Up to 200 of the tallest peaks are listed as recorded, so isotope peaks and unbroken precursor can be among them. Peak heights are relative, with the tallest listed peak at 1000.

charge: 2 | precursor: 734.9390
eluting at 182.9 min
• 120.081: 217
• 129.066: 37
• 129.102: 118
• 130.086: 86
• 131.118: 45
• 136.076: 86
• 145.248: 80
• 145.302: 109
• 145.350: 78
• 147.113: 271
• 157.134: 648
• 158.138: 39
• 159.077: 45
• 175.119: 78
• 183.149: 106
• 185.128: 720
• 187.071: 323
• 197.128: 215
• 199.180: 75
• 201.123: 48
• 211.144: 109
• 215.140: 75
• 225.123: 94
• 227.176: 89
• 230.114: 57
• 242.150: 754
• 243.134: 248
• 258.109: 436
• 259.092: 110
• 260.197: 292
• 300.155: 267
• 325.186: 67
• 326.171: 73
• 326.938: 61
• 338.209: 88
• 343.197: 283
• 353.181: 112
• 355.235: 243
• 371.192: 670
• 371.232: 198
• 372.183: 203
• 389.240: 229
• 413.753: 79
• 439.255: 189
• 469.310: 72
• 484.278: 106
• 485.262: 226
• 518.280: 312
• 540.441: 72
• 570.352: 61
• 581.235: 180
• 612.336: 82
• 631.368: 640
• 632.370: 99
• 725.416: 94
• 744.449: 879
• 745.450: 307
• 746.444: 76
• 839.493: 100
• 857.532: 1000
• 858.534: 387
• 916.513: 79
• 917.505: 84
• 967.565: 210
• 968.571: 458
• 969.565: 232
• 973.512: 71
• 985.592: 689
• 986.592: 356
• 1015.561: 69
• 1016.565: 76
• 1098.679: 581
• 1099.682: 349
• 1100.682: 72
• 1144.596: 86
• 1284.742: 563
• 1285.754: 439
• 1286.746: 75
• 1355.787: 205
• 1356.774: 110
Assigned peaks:
internal AG 129.07
y1-H2O 129.10
y1-NH3 130.09
y1 147.11
a2 157.13
a2 iso1 158.14
internal GE-CO 159.08
b2 185.13
internal GE 187.07
internal LL-CO 199.18
internal EL-CO 215.14
internal EL-H2O 225.12
internal LL 227.18
b3 242.15
internal EL 243.13
internal AGE 258.11
internal EE 259.09
y2 260.20
internal GEL 300.16
a4 343.20
b4-H2O 353.18
internal LQL 355.24
b4 371.19
y3-H2O 371.23
y3 389.24
b5 484.28
internal LLEE 485.26
y4 518.28
b6 612.34
y5 631.37
y5 iso1 632.37
b7 725.42
y6 744.45
y6 iso1 745.45
y7 857.53
y7 iso1 858.53
y8-NH3 968.57
y8 985.59
y8 iso1 986.59
y9 1098.68
y9 iso1 1099.68
y9 iso2 1100.68
y11 1284.74
y11 iso1 1285.75
y11 iso2 1286.75
y12 1355.79
Interpretation: LAGELQLLLEEIK (almost certain, 99%)
Mods: none
Molecular formula: C67H117N15O21
Precursor error: +5.9 ppm
Backbone bonds with an ion: 12 of 12
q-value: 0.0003
From protein: Centromere protein F (CENPF, P49454)
Protein's organism: Homo sapiens
Precursor neutral mass: 1467.863 Da

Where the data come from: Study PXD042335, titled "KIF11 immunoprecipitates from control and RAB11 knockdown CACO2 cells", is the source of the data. The sample was sourced from Homo sapiens. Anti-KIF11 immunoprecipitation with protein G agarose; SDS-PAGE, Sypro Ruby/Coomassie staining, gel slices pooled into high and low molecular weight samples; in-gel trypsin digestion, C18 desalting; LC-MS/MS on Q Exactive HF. The sample: strain: Caco2; material: cell lysate immunoprecipitate; genotype: RAB11 knockdown; treatment: anti-KIF11 immunoprecipitation. The digestion used trypsin. Spectra were recorded on Q Exactive HF using HCD fragmentation.